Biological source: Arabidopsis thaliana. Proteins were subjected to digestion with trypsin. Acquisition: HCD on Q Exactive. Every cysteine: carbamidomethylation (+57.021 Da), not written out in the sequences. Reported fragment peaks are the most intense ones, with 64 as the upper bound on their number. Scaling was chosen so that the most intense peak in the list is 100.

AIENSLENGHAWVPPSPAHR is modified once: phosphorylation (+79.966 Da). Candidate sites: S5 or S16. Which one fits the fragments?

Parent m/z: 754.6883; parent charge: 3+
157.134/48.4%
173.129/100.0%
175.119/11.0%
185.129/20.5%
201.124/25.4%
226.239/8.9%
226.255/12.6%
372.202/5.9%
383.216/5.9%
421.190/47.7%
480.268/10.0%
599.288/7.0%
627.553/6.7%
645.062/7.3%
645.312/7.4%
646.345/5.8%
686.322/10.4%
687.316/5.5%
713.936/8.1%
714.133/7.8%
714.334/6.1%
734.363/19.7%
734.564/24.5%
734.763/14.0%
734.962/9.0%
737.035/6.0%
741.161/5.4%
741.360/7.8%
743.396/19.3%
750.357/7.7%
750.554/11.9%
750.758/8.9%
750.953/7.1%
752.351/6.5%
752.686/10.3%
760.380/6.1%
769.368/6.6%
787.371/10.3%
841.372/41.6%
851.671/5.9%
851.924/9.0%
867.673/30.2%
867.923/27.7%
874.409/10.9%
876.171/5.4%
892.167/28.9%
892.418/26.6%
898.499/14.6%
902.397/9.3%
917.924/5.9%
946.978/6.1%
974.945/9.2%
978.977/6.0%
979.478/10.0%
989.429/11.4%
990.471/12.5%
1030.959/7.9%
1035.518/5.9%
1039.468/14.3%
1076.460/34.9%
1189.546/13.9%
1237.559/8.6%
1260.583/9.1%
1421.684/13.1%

Looking at y7++ at 421.190, y7 at 841.372 and b13 at 1421.684, the match is with S16, not with S5. The site turns out to be S16: AIENSLENGHAWVPPS(+79.97)PAHR.

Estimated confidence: almost certain, 99%
Assignments: 157.134 a2, 421.190 y7++, 841.372 y7, 185.129 b2, 743.396 y7-H3PO4, 1039.468 y18++, 1421.684 b13, 990.471 y18-H3PO4++, 175.119 y1, 874.409 y15++, 480.268 y4, 974.945 y17++, 1030.959 y18-NH3++, 599.288 y10++, 383.216 y3, 917.924 y16++, 372.202 y7-H3PO4++, 646.345 y6-H3PO4, 687.316 y12-H2O++